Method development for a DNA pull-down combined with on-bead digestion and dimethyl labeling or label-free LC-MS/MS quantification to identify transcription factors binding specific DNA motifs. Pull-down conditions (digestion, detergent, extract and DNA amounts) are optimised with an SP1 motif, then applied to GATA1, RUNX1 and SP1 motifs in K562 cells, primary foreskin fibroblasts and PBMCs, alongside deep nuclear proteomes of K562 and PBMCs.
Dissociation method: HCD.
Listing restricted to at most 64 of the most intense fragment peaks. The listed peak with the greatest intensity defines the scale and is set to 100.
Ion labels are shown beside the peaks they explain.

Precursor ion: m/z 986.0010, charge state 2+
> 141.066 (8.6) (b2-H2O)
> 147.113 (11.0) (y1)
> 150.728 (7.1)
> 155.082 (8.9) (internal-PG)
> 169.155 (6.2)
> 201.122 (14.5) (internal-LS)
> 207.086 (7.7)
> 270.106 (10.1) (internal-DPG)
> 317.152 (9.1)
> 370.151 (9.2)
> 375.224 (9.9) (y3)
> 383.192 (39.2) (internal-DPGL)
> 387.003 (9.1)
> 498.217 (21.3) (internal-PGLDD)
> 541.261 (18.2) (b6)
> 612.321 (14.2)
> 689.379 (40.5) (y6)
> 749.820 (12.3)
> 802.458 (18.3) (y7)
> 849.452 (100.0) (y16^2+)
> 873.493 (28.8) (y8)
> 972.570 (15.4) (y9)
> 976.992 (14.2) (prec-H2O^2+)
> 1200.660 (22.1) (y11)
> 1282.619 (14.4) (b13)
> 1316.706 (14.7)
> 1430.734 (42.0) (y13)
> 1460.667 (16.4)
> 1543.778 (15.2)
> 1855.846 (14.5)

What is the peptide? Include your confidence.
GTDPGLDDLDVALSNLEVK
Match confidence: 99%